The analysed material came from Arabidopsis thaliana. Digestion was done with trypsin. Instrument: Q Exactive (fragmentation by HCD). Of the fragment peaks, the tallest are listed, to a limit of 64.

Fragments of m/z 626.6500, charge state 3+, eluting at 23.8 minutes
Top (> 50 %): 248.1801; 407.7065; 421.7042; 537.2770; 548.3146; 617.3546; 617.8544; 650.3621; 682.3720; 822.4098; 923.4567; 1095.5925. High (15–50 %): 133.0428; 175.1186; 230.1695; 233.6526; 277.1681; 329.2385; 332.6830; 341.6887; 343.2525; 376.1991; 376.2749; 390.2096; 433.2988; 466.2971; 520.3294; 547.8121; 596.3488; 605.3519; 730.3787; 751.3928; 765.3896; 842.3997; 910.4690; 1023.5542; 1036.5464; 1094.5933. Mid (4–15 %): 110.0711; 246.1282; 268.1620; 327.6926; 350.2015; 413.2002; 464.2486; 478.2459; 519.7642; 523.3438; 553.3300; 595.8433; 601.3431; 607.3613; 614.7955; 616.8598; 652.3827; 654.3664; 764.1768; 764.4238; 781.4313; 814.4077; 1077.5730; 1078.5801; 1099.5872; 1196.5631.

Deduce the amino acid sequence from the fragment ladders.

The uncharged mass of the precursor at m/z 626.6500 (3+) is 1876.928 Da.

y series, C-terminal end first, starting from the mass of water plus a proton (19.018):
y1 175.1186: +156.1008 = R
y ion 390.2096: +215.0910 = possibly N + T, or Q + S (order not shown)
y ion 537.2770: +147.0674 = F
y ion 650.3621: +113.0851 = L/I
y ion 765.3896: +115.0275 = D
y ion 822.4098: +57.0202 = G
y ion 923.4567: +101.0469 = T
y ion 1036.5464: +113.0897 = L/I
y ion 1196.5631: +160.0167 = C(+57.02)
From the end of the y ladder to the whole peptide (MH+): 681.37 = an open gap

b ladder from the N-terminus, baseline proton = 1.007:
b1 329.2385: +328.2312 = V with the terminal +229.16
b2 466.2971: +137.0586 = H
b3 553.3300: +87.0329 = S
b4 682.3720: +129.0420 = E
b5 842.3997: +160.0277 = C(+57.02)

Sequence with mass gaps: (+229.16)-VHSEC(+57.02)LTGDLF[215.0910]R. L = Leu or Ile.

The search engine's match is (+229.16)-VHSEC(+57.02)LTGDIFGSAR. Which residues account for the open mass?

215.0910 Da is GSA, whose residues add up to 215.091.
Whole peptide: calculated 1876.930 Da, measured 1876.928.

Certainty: secure
Fragment annotation: 110.07 is imm H, 133.04 is imm C(cam), 175.12 is y1, 230.17 is whole tag, 233.65 is b2²⁺, 268.16 is b3-H2O²⁺, 277.17 is b3²⁺, 329.24 is b1, 332.68 is b4-H2O²⁺, 341.69 is b4²⁺, 390.21 is y4, 421.70 is b5²⁺, 466.30 is b2, 478.25 is b6²⁺, 519.76 is b7-H2O²⁺, 537.28 is y5, 553.33 is b3, 614.80 is b9²⁺, 650.36 is y6, 682.37 is b4, 765.39 is y7, 814.41 is a5, 822.41 is y8, 842.40 is b5, 923.46 is y9, 1036.55 is y10, 1196.56 is y11